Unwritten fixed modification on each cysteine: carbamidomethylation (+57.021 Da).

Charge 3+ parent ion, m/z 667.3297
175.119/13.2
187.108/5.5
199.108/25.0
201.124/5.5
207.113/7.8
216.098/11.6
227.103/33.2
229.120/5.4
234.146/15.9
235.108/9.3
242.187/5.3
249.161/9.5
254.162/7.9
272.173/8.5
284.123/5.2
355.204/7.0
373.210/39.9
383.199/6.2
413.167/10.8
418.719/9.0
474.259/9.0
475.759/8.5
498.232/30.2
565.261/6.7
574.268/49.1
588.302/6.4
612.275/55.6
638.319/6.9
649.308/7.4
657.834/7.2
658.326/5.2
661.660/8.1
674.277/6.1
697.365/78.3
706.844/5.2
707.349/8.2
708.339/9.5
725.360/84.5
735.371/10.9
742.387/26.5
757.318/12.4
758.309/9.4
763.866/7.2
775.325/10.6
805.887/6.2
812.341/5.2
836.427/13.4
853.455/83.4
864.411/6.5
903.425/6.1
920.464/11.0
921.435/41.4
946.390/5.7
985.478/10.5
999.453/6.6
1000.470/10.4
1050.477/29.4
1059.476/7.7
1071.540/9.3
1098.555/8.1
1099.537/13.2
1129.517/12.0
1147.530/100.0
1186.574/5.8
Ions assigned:
| m/z | ion |
|---|---|
| 187.108 | y3^2 |
| 199.108 | int. TP |
| 216.098 | int. NT |
| 227.103 | int. PE |
| 229.120 | y4-17^2 |
| 242.187 | int. LK |
| 254.162 | b2 |
| 284.123 | int. PEG |
| 373.210 | y3 |
| 413.167 | int. PEGE |
| 418.719 | b7-17^2 |
| 474.259 | y4 |
| 475.759 | b8^2 |
| 498.232 | b4 |
| 565.261 | y10-18^2 |
| 574.268 | y10^2 |
| 588.302 | y5 |
| 612.275 | b5 |
| 638.319 | y11^2 |
| 661.660 | p-17^3 |
| 674.277 | int. PEGEFN |
| 697.365 | a6 |
| 706.844 | b12^2 |
| 707.349 | b6-18 |
| 708.339 | b6-17 |
| 725.360 | b6 |
| 735.371 | y6 |
| 763.866 | b13^2 |
| 836.427 | b7-17 |
| 853.455 | b7 |
| 864.411 | y7 |
| 903.425 | y8-18 |
| 921.435 | y8 |
| 1050.477 | y9 |
| 1129.517 | y10-18 |
| 1147.530 | y10 |
Putative peptide: RPEDNLKPEGEFNTPEK 0.99
Mods: none | Molecular formula: C86H134N24O31 | Share of listed intensity explained: 76% | Backbone bonds with an ion: 12 of 16 | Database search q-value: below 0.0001 | Precursor neutral mass: 1998.967 Da

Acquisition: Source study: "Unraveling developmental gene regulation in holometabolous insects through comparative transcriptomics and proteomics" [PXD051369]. Derived from Bombyx mori. Digestion of the proteins employed trypsin. The instrument in this experiment was Orbitrap Exploris 480; ions were fragmented by HCD.